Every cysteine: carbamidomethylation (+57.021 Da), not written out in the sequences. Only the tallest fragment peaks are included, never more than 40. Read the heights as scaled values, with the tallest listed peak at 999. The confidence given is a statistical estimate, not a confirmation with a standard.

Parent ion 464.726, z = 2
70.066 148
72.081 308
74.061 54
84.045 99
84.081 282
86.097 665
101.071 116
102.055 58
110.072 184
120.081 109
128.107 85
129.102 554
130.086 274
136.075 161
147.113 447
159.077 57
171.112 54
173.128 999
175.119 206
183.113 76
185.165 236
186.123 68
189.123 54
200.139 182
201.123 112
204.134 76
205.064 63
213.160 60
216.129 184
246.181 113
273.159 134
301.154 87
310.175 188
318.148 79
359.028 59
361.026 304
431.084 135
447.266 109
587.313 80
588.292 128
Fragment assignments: 147.113 is y1, 310.175 is y2, 205.064 is b2, 318.148 is b3, 129.102 is y1-H2O, 130.086 is y1-NH3, 72.081 is imm V, 84.081 is imm K-NH3, 86.097 is imm L/I, 136.075 is imm Y
First choice: M[Oxidation]GIVSDYK, 0.98
PTMs: oxidation on M1; Formula: C40H65N9O14S; Monoisotopic mass: 927.4372 Da; Intensity explained: 41%; Bond coverage: 4 of 7; Measured neutral mass: 927.437 Da; Residues whose order the peaks leave open: M1-G2, V4-D6

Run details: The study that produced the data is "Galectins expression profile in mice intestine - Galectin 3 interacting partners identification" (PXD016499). Sample origin: Mus musculus. Experimental condition: strain: C57BL/6; material: jejunum enterocytes. Enzyme used for proteolysis: trypsin. For these spectra the fragmentation method was HCD.